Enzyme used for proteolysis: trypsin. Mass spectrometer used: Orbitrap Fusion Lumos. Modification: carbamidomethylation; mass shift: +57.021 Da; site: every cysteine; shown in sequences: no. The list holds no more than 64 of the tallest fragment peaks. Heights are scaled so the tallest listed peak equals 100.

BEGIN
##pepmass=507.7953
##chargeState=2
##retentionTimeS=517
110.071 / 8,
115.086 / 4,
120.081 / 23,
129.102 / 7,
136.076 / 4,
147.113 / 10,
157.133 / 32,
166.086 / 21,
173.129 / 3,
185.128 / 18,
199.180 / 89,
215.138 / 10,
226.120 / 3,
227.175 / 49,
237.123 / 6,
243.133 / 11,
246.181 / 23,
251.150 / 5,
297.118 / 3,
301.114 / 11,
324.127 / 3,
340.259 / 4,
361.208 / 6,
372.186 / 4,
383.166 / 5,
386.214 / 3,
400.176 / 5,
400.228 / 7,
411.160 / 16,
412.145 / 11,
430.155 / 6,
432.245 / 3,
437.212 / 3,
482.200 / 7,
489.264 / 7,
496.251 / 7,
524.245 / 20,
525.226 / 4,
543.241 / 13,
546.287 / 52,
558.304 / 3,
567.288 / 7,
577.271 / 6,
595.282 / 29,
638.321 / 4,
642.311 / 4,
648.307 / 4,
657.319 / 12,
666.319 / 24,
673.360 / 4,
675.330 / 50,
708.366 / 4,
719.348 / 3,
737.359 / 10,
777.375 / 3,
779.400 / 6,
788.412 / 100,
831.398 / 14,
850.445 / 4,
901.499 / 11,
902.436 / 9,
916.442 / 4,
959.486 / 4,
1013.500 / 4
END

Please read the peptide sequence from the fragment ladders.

With m/z 507.7953 and charge 2+, the precursor has a neutral mass of 1013.576 Da.

With water plus a proton (19.018) as the starting point, the y ladder from the C-terminus reads:
y1 147.113: +128.095 = K
y2 246.181: +99.068 = V
y3 361.208: +115.027 = D
y4 432.245: +71.037 = A
y5 489.264: +57.019 = G
y6 546.287: +57.023 = G
y7 675.330: +129.043 = E
y8 788.412: +113.082 = L/I
y9 901.499: +113.087 = L/I
Subtract the last y ion from the whole peptide (MH+): 113.08 = L/I

b-ion series, N-terminus onward, starting at 1.007 (a proton):
b2 227.175: +226.168 = a gap consistent with L/I + L/I
b3 340.259: +113.084 = L/I

Sequence matched: LLLEGGADVK (theoretical mass 1013.576 Da). The masses do not tell L from I, so that choice is not read from the ladders.

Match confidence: 99%
Labelled peaks: [(129.102, "y1-H2O"), (147.113, "y1"), (199.180, "a2"), (215.138, "LE-CO internal"), (227.175, "b2"), (243.133, "LE internal"), (246.181, "y2"), (301.114, "GGAD internal"), (340.259, "b3"), (361.208, "y3"), (432.245, "y4"), (489.264, "y5"), (546.287, "y6"), (657.319, "y7-H2O"), (675.330, "y7"), (788.412, "y8"), (901.499, "y9")]